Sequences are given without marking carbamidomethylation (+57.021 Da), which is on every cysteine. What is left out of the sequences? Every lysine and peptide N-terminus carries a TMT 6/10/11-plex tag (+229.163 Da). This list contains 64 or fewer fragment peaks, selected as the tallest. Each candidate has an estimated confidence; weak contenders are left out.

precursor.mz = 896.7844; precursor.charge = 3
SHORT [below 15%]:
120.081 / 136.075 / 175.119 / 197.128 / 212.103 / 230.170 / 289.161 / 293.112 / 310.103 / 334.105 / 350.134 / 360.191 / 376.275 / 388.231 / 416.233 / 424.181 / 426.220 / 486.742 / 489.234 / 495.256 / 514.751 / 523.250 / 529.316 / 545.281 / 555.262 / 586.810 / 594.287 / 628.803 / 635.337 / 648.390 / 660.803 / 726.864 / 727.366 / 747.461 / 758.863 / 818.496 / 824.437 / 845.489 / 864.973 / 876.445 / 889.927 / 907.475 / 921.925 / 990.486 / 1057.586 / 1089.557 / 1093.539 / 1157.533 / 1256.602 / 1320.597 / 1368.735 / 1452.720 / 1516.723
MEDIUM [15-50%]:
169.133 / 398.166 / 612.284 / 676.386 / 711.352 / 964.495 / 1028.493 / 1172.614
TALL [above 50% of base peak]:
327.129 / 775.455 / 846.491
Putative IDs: {"GELFVAPNDPVYEGM(ox)IVGEHNR": "99%"}
Mods: oxidation on M15
Calculated monoisotopic mass: 2687.3216 Da
Precursor mass error: +3.6 ppm
Share of listed intensity explained: 90%
Bond coverage: 17 of 21
Taxon: Oceanidesulfovibrio marinus
Ion assignments: 120.08 (F immonium) | 136.08 (Y immonium) | 169.13 (int. PV-CO) | 175.12 (y1) | 197.13 (int. PV) | 212.10 (int. PN) | 230.17 (cleaved tag) | 289.16 (y2) | 293.11 (int. YE) | 327.13 (int. PND) | 334.11 (int. EGM(ox)) | 350.13 (int. YEG) | 360.19 (int. PVY) | 398.17 (int. APND) | 416.23 (b2) | 424.18 (int. PNDP) | 426.22 (y3) | 489.23 (int. PVYE) | 514.75 (y9++) | 523.25 (int. PNDPV) | 529.32 (b3) | 555.26 (y4) | 612.28 (y5) | 628.80 (y11-CH4SO++) | 648.39 (a4) | 660.80 (y11++) | 676.39 (b4) | 711.35 (y6) | 726.86 (y13-CH4SO++) | 727.37 (y13-CH4SO++ isotope) | 747.46 (a5) | 758.86 (y13++) | 775.46 (b5) | 818.50 (a6) | 824.44 (y7) | 846.49 (b6) | 889.93 (y16-CH4SO++) | 907.48 (y8-CH4SO) | 921.93 (y16++) | 964.50 (y9-CH4SO) | 1028.49 (y9) | 1057.59 (b8) | 1093.54 (y10-CH4SO) | 1157.53 (y10) | 1172.61 (b9) | 1256.60 (y11-CH4SO) | 1320.60 (y11) | 1368.74 (b11) | 1452.72 (y13-CH4SO) | 1516.72 (y13)

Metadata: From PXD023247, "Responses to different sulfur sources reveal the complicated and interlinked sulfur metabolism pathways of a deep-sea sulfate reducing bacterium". The sample analysed here came from Oceanidesulfovibrio marinus. Sample conditions: run type: fraction series; strain: CS1; material: cells. Digestion: trypsin. Acquisition details: instrument Q Exactive Plus, fragmentation HCD.